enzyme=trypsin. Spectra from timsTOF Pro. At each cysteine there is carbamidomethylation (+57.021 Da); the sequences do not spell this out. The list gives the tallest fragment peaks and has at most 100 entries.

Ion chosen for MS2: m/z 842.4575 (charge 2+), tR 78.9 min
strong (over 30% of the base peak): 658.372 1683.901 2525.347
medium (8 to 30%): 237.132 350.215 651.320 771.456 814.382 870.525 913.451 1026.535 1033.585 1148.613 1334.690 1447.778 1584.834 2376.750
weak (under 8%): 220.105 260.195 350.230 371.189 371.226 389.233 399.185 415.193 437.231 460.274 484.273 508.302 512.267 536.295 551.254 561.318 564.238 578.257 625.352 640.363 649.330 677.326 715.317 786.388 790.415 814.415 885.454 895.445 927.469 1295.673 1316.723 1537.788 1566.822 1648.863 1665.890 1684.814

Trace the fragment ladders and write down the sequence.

The precursor at m/z 842.4575, charge 2+, has a neutral mass of 1682.900 Da.

The y ladder begins at 19.018 (water plus a proton) and is read from the C-terminus:
y2 260.195: +241.177 = possibly K + L/I
y3 389.233: +129.038 = E
y4 460.274: +71.041 = A
y5 561.318: +101.044 = T
y6 658.372: +97.054 = P
y7 771.456: +113.084 = L/I
y8 870.525: +99.069 = V
y9 1033.585: +163.060 = Y
y10 1148.613: +115.028 = D
y11 1334.690: +186.077 = W
y12 1447.778: +113.088 = L/I
y13 1584.834: +137.056 = H
Delta mass, final y ion to intact peptide (MH+): 99.07 = V

b series from the N-terminal end, starting value H+ (1.007):
b2 237.132: +236.125 = possibly H + V
b3 350.215: +113.083 = L/I
b4 536.295: +186.080 = W
b5 651.320: +115.025 = D
b6 814.382: +163.062 = Y
b7 913.451: +99.069 = V
b8 1026.535: +113.084 = L/I
b(n) 1295.673: +269.138 = a stretch of undetermined residues
b(n) 1537.788: +242.115 = possibly E + L/I, or N + Q
The gap from the last b ion to the whole peptide (MH+, less water) is 128.11, which corresponds to K

b 1537.788 plus y 260.195 differs from the neutral mass plus two protons by 113.07 = L/I

Sequence matched: VHLWDYVIPTAEIK (theoretical mass 1682.903 Da). The mass differences alone cannot distinguish L from I.

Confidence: high, 99%
Ion assignments: 237.132 is b2, 260.195 is y2, 350.215 is b3, 371.226 is y3-H2O, 389.233 is y3, 399.185 is int PTAE, 415.193 is int LWD, 460.274 is y4, 508.302 is a4, 512.267 is int PTAEI, 536.295 is b4, 561.318 is y5, 564.238 is int WDYV, 578.257 is int LWDY, 640.363 is y6-H2O, 651.320 is b5, 658.372 is y6, 771.456 is y7, 786.388 is a6, 814.382 is b6, 870.525 is y8, 885.454 is a7, 895.445 is b7-H2O, 913.451 is b7, 1026.535 is b8, 1033.585 is y9, 1148.613 is y10, 1295.673 is b11, 1334.690 is y11, 1447.778 is y12, 1537.788 is b13, 1566.822 is y13-H2O, 1584.834 is y13, 1683.901 is parent